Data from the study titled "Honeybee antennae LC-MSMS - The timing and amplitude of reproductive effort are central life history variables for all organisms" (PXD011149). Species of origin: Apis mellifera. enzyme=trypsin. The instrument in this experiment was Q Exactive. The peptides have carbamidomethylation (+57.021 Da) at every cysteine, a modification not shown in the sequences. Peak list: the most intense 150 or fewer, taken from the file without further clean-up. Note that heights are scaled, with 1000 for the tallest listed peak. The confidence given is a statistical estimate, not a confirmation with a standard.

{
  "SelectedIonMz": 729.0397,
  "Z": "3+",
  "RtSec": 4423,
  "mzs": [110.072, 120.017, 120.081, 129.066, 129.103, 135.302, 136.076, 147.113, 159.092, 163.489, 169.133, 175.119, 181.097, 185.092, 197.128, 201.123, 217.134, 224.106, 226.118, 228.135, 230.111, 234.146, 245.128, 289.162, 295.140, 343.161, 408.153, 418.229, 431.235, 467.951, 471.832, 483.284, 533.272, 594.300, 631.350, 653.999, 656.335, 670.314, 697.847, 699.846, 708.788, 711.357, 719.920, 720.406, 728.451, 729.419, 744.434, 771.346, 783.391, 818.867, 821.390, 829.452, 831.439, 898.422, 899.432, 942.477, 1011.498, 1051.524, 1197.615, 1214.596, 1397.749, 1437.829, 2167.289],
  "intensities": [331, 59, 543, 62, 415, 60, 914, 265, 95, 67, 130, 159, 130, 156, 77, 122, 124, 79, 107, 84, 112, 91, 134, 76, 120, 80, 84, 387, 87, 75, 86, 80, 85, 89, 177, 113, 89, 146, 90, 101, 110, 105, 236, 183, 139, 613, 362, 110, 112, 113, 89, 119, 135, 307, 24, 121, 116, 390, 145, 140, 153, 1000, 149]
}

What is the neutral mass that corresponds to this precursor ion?
2184.097 Da, i.e. (m/z − 1.00728) × 3.

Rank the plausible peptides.
AGTTNPFVSLSVIDLHDPSSK
Estimated confidence: almost certain, 99%

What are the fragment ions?
110.072 (Imm-H), 120.081 (Imm-F), 129.066 (b2), 129.103 (y1-H2O), 147.113 (y1), 230.111 (b3), 234.146 (y2), 418.229 (y4), 670.314 (y6), 783.391 (y7), 898.422 (y8), 899.432 (y8 13C), 1011.498 (y9), 1197.615 (y11), 1397.749 (y13)

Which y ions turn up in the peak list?
y1, y2, y4, y6, y7, y8, y9, y11 and y13.